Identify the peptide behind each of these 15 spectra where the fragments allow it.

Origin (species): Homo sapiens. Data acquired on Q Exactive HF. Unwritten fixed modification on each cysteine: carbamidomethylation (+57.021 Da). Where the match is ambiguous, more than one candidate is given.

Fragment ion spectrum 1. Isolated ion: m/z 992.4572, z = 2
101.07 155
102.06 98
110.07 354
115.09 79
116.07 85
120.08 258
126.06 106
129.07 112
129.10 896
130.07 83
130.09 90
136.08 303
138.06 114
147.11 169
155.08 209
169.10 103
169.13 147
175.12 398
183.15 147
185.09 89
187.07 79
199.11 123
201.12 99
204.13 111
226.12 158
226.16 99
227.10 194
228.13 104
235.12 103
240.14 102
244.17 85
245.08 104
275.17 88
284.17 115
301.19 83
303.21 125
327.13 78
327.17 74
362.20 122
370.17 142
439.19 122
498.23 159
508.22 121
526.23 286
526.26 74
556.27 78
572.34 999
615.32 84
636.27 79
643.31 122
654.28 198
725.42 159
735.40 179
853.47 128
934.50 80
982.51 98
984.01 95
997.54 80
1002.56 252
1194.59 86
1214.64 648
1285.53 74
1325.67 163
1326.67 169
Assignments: no ion series assigned
Putative peptide: unassigned

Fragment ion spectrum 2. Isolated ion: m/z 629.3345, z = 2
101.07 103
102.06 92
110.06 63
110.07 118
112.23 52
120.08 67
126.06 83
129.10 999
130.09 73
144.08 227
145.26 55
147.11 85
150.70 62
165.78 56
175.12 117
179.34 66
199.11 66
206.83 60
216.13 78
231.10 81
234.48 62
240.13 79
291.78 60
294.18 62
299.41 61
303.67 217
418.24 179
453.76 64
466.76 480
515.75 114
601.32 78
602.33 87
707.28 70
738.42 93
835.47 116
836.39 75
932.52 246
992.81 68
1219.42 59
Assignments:
101.07  imm(Q)
129.10  y1-H2O
130.09  y1-NH3
147.11  y1
216.13  y2-H2O
418.24  y8-H3PO4(2+)
466.76  y9-H3PO4(2+)
515.75  y9(2+)
738.42  y7-H3PO4
835.47  y8-H3PO4
836.39  y7
932.52  y9-H3PO4
Putative peptide: VKPPPQIS[Phospho]PSK
Posterior probability: 65%
Competing matches: VKPPPQISPS[Phospho]K (25%)
Too few site-determining ions to place the modification firmly.

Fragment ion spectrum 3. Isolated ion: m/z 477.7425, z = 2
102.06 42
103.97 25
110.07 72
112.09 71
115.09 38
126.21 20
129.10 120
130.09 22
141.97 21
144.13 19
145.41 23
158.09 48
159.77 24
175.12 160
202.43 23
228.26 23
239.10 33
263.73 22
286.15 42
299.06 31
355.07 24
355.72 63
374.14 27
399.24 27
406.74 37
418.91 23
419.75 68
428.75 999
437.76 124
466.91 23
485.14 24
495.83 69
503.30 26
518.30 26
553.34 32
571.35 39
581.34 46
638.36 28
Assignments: no ion series assigned
Putative peptide: no reliable match

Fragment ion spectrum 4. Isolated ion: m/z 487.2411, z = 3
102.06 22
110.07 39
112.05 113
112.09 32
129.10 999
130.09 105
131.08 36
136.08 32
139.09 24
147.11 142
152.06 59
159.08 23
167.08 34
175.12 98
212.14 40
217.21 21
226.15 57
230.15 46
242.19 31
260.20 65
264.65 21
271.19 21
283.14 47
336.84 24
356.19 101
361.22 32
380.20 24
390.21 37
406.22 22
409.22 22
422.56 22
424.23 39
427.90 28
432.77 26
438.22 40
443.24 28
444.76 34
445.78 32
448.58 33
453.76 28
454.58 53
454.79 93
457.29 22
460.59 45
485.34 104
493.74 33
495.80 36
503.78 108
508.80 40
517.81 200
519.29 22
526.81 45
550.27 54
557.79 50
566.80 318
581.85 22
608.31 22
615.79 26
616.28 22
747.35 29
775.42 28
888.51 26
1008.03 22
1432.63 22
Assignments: no ion series assigned
Putative peptide: no peptide assigned

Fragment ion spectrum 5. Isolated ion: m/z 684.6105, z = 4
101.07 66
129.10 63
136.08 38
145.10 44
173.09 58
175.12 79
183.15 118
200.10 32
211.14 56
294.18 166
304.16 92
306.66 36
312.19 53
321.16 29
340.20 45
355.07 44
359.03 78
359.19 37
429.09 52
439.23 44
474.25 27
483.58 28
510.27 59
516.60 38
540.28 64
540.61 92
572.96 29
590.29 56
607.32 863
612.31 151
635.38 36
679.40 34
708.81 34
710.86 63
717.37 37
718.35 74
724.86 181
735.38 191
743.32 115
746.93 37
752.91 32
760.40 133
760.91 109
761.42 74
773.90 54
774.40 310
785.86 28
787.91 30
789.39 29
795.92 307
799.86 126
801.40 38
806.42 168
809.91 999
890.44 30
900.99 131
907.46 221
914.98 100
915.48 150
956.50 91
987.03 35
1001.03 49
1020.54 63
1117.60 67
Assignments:
101.07  imm(Q)
136.08  imm(Y)
145.10  internal-TA-CO
173.09  internal-TA
175.12  y1
183.15  internal-PL-CO
200.10  internal-AQ
211.14  internal-PL
294.18  internal-PLT-H2O
304.16  y5(2+)
312.19  internal-PLT
321.16  y2-NH3
340.20  b6-H3PO4(2+)
359.19  y6-H2O(2+)
439.23  y3
483.58  b12(3+)
510.27  y4
516.60  b13(3+)
540.28  b14(3+)
540.61  b14(3+) 13C
590.29  y5-NH3
607.32  y5
679.40  b6-H3PO4
717.37  y6-H2O
718.35  y6-NH3
724.86  b12(2+)
735.38  y6
760.40  y14-H2O(2+)
760.91  y14-H2O(2+) 13C
761.42  y14-H2O(2+) 13C2
774.40  b13(2+)
789.39  y7-NH3
795.92  y15-H2O(2+)
801.40  b14-NH3(2+)
806.42  y7
809.91  b14(2+)
890.44  y8-NH3
907.46  y8
914.98  b16(2+)
915.48  b16(2+) 13C
956.50  b17-H2O(2+)
1001.03  b18(2+)
1020.54  y9
1117.60  y10
Putative peptide: SPLRRS[Phospho]PPRASYVAPLTAQPATYR
Posterior probability: 55%
Competing matches: S[Phospho]PLRRSPPRASYVAPLTAQPATYR (30%); SPLRRSPPRASY[Phospho]VAPLTAQPATYR (5%)
Too few site-determining ions to place the modification firmly.

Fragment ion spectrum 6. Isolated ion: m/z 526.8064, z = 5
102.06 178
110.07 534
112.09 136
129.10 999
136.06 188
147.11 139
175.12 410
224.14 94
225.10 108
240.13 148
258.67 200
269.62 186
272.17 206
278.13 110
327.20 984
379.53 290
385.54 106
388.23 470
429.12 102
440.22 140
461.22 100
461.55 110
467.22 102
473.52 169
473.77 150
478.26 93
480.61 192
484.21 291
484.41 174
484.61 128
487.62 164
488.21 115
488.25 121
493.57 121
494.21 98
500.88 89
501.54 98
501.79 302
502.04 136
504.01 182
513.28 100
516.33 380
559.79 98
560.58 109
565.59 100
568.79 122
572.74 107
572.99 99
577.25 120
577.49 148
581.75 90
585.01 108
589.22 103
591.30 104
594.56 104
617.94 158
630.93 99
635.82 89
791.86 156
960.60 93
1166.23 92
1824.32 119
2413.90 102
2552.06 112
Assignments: no ion series assigned
Putative peptide: unassigned

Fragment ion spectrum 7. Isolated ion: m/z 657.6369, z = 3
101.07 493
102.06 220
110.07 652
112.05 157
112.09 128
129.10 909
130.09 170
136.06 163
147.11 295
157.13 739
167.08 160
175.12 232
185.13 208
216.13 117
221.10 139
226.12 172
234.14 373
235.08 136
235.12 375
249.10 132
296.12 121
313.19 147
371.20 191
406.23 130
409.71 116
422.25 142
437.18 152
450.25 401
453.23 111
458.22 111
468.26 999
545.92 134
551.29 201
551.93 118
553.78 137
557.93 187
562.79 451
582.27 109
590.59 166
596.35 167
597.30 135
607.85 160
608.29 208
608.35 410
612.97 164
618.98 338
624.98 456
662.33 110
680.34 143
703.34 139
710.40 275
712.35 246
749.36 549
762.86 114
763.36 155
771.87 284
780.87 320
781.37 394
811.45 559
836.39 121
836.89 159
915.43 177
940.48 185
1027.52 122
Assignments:
101.07  imm(Q)
102.06  imm(E)
110.07  imm(H)
129.10  y1-H2O
130.09  y1-NH3
147.11  y1
157.13  a2
185.13  b2
216.13  y2-H2O
226.12  y4-NH3(2+)
234.14  y2
235.12  internal-PH
313.19  b3
371.20  y3
406.23  y7(2+)
422.25  a4
450.25  b4
468.26  y4
551.29  b5
553.78  y10-H2O(2+)
562.79  y10(2+)
582.27  b11-H3PO4(2+)
596.35  y5
597.30  y11-H3PO4(2+)
624.98  precursor-H3PO4(3+)
662.33  b6-H2O
680.34  b6
703.34  b13-H3PO4(2+)
710.40  y6
712.35  y13-H3PO4(2+)
749.36  b7-H3PO4
780.87  y14-H3PO4(2+)
781.37  y14-H3PO4(2+) 13C
811.45  y7
940.48  y8
1027.52  y9
Putative peptide: ALQHTES[Phospho]PSETNKPHSK
Posterior probability: 99%
PTMs: phosphorylation on S7; Precursor mass error: -0.3 ppm

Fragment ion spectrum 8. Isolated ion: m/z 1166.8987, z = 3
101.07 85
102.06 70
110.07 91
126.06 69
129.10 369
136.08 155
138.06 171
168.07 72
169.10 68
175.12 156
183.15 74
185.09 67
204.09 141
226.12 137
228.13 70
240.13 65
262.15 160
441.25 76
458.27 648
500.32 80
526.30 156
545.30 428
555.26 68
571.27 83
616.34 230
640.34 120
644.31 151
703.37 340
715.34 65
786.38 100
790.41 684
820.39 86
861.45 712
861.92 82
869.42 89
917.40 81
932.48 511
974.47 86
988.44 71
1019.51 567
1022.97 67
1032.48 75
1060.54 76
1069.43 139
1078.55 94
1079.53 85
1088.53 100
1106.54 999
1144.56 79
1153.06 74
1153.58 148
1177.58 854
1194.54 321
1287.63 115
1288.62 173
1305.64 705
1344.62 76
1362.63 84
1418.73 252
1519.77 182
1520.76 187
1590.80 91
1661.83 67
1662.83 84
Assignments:
101.07  imm(Q)
136.08  imm(Y)
169.10  internal-PA
175.12  y1
185.09  internal-PS
226.12  internal-PAG
228.13  b2
262.15  y2
441.25  y4-NH3
458.27  y4
526.30  b5-H3PO4
545.30  y5
571.27  internal-PVTASD
616.34  y6
703.37  y7
790.41  y8
820.39  b7
861.45  y9
932.48  y10
974.47  b9-H2O
1019.51  y11
1032.48  b21-NH3(2+)
1088.53  y12-H2O
1106.54  y12
1144.56  y25-NH3(2+)
1177.58  y13
1194.54  b11
1287.63  y14-H2O
1288.62  y14-NH3
1305.64  y14
1344.62  b13-H2O
1362.63  b13
1418.73  y15
1519.77  y16
1520.76  y16 13C
1590.80  y17
1661.83  y18
1662.83  y18 13C
Putative peptide: INKTS[Phospho]PVTASDPAGPSYAAATLQASSAASSASPVSR
Posterior probability: 80%
Competing matches: INKT[Phospho]SPVTASDPAGPSYAAATLQASSAASSASPVSR (15%)
Too few site-determining ions to place the modification firmly.

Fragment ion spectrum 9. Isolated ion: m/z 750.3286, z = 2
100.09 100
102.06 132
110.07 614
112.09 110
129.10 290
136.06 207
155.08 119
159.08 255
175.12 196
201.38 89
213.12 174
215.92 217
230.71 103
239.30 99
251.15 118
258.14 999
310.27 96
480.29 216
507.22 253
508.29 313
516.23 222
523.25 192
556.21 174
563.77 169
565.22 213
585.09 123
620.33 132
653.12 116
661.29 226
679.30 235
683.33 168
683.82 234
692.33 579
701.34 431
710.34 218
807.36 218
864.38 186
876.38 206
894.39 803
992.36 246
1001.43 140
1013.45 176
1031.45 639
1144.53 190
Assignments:
110.07  imm(H)
112.09  imm(R-NH3)
159.08  b2
175.12  y1
251.15  internal-LH
258.14  b3
480.29  a5
508.29  b5
516.23  y10-H3PO4(2+)
523.25  y5
556.21  y10-H2O(2+)
565.22  y10(2+)
679.30  y7-H3PO4
701.34  precursor-H3PO4(2+)
807.36  y8-H3PO4
894.39  y9-H3PO4
992.36  y9
1031.45  y10-H3PO4
1144.53  y11-H3PO4
Putative peptide: SAVLHSQSS[Phospho]SSSSR
Posterior probability: 50%
Competing matches: SAVLHSQS[Phospho]SSSSSR (30%); other (20%)
Too few site-determining ions to place the modification firmly.

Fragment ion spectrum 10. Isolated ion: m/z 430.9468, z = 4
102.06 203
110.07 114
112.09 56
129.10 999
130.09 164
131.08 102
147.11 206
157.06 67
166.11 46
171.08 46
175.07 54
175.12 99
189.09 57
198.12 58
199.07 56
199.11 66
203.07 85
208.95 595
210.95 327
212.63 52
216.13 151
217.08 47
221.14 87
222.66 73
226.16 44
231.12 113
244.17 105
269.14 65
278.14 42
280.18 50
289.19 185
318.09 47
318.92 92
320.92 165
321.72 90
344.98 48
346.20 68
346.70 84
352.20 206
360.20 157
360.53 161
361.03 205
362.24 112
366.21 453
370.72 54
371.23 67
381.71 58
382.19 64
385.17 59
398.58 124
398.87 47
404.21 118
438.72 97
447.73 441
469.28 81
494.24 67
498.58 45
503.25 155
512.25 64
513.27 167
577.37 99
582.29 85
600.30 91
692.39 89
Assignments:
102.06  imm(E)
129.10  y1-H2O
130.09  y1-NH3
147.11  y1
198.12  b2-H2O
199.11  b2-NH3
216.13  b2
280.18  y5-H2O(2+)
289.19  y5(2+)
318.09  internal-SDD
346.70  y6(2+)
362.24  y3
404.21  y7(2+)
438.72  y8-H2O(2+)
447.73  y8(2+)
503.25  y9-H2O(2+)
512.25  y9(2+)
513.27  b5-H3PO4
577.37  y5
600.30  b6-H3PO4
692.39  y6
Putative peptide: KSLS[Phospho]DSESDDSKSKK
Posterior probability: 65%
Competing matches: KSLSDS[Phospho]ESDDSKSKK (15%); KSLSDSES[Phospho]DDSKSKK (10%)
Too few site-determining ions to place the modification firmly.

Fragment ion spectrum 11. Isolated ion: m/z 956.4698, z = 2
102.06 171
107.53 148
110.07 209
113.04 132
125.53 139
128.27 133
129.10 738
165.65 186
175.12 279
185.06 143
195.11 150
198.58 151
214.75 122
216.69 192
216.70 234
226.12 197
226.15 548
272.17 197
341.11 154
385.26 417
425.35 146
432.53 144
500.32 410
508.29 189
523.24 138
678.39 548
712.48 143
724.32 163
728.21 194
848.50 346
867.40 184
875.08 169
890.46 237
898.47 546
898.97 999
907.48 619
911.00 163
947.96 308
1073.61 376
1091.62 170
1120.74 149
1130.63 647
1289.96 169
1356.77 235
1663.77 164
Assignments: no ion series assigned
Putative peptide: unknown

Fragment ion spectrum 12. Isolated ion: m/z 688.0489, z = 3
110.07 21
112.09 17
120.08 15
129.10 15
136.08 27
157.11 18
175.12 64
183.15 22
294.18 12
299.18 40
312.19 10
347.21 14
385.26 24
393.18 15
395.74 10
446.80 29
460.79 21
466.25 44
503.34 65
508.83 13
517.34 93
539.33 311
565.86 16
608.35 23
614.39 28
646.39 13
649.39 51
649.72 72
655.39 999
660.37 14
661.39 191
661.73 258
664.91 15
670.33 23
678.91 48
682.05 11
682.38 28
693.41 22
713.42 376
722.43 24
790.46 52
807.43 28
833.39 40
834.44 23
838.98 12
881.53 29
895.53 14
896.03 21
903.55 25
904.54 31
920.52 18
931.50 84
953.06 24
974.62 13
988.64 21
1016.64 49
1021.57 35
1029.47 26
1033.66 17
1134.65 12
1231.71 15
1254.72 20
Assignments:
112.09  imm(R-NH3)
157.11  y1-H2O
175.12  y1
299.18  b6(2+)
347.21  b7-NH3(2+)
385.26  y3
395.74  b8-NH3(2+)
460.79  b9(2+)
466.25  y9-H3PO4(2+)
508.83  b10-NH3(2+)
517.34  b10(2+)
539.33  y5
565.86  b11(2+)
608.35  y6-H3PO4
614.39  b12(2+)
655.39  precursor-H3PO4(3+)
678.91  b13(2+)
682.05  precursor-H2O(3+)
682.38  precursor-NH3(3+)
693.41  b7-NH3
713.42  b14-H3PO4(2+)
834.44  y8-H3PO4
838.98  b17-H3PO4(2+)
895.53  b18-H3PO4(2+)
896.03  b18-H3PO4(2+) 13C
903.55  b9-NH3
904.54  y18-H3PO4(2+)
931.50  y9-H3PO4
1016.64  b10-NH3
1029.47  y9
1033.66  b10
1254.72  y12-H3PO4
Putative peptide: RGGGLRLPLLPPES[Phospho]PGPLR
Posterior probability: 99%
PTMs: phosphorylation on S14; Precursor mass error: +0.0 ppm

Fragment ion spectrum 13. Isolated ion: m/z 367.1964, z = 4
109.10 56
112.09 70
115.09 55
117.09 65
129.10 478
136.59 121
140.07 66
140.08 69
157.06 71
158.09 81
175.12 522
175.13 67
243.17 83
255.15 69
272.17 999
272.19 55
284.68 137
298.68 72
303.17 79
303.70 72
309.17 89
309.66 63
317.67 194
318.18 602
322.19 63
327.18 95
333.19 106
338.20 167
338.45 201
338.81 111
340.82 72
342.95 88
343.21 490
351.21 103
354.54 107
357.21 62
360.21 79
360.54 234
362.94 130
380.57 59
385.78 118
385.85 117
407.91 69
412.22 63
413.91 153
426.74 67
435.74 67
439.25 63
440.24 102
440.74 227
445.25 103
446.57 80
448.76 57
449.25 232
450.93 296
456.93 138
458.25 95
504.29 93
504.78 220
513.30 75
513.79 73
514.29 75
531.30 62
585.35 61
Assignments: no ion series assigned
Putative peptide: not identified

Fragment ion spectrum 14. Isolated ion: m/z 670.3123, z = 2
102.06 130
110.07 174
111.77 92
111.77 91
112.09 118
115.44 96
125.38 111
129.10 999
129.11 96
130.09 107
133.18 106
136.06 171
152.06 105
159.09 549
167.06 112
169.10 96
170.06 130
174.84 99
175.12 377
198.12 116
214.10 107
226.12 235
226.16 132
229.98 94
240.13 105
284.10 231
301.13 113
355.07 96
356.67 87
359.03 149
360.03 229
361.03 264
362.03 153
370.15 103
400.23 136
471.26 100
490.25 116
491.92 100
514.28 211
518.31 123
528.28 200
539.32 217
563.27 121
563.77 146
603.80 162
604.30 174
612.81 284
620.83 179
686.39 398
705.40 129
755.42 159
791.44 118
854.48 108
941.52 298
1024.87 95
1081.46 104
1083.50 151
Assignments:
112.09  imm(R-NH3)
159.09  imm(W)
175.12  y1
284.10  b2-NH3
301.13  b2
370.15  b3-H2O
471.26  y10-H3PO4(2+)
518.31  y5
528.28  y11-H3PO4(2+)
686.39  y7
755.42  y8-H3PO4
854.48  y9-H3PO4
941.52  y10-H3PO4
Putative peptide: WNSVS[Phospho]PASAGKR
Posterior probability: 99%
PTMs: phosphorylation on S5; Precursor mass error: +1.4 ppm

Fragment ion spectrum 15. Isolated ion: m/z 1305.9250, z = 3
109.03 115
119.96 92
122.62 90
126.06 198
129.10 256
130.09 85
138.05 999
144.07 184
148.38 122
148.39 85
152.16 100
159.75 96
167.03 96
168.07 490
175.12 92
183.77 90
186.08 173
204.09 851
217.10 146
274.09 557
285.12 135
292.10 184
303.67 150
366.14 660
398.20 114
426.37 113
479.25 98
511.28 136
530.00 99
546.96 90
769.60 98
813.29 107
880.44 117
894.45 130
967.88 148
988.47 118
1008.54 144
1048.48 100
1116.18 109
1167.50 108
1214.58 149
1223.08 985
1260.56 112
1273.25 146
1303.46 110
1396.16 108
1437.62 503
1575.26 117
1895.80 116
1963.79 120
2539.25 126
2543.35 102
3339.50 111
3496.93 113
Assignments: no ion series assigned
Putative peptide: no peptide assigned